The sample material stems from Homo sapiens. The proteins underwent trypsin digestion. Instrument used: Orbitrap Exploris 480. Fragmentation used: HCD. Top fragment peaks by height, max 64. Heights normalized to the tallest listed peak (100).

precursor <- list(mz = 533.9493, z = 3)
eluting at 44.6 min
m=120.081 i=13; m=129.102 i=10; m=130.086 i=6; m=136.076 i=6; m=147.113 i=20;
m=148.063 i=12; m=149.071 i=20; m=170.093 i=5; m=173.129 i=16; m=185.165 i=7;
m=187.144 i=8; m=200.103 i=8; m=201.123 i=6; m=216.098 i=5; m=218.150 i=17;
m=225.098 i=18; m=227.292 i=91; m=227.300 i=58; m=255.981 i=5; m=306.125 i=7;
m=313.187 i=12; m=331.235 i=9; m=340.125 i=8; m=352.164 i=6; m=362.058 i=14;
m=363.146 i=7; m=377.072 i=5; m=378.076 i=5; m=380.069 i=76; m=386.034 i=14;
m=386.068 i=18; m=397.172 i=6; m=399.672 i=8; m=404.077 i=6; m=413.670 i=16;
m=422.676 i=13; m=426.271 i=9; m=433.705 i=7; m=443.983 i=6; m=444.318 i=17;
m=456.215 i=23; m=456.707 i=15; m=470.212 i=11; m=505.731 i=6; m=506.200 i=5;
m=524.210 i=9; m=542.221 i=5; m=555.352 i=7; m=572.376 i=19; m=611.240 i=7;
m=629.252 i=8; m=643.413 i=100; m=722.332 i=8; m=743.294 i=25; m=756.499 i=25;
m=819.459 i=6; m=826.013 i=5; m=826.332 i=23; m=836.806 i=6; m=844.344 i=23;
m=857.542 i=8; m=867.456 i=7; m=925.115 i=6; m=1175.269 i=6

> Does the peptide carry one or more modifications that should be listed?
No modification to report.

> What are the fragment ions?
643.413  y6+
743.294  b7+
756.499  y7+
844.344  b8+
826.332  b8-H2O+
147.113  y1+
572.376  y5+
225.098  b2+
444.318  y4+
218.150  y2+
413.670  b8-H2O++
422.676  b8++
313.187  LAQ internal
470.212  b9-H2O++
129.102  y1-H2O+
524.210  b5-H2O+
331.235  y3+
426.271  LAQL internal
340.125  b3+
629.252  b6+
200.103  AQ internal
857.542  y8+
611.240  b6-H2O+
363.146  b7-H2O++
306.125  b6-H2O++
555.352  y5-NH3+
505.731  b10-H2O++
201.123  y2-NH3+
130.086  y1-NH3+
542.221  b5+
216.098  NT internal

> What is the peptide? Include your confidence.
SHDTTSNTLAQLLAK (99%)

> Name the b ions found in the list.
b2, b3, b5, b6, b7 and b8.

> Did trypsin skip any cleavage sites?
Zero missed sites.

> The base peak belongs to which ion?
m/z 643.413 corresponds to y6+, i.e. the last 6 residues (AQLLAK), charge 1+.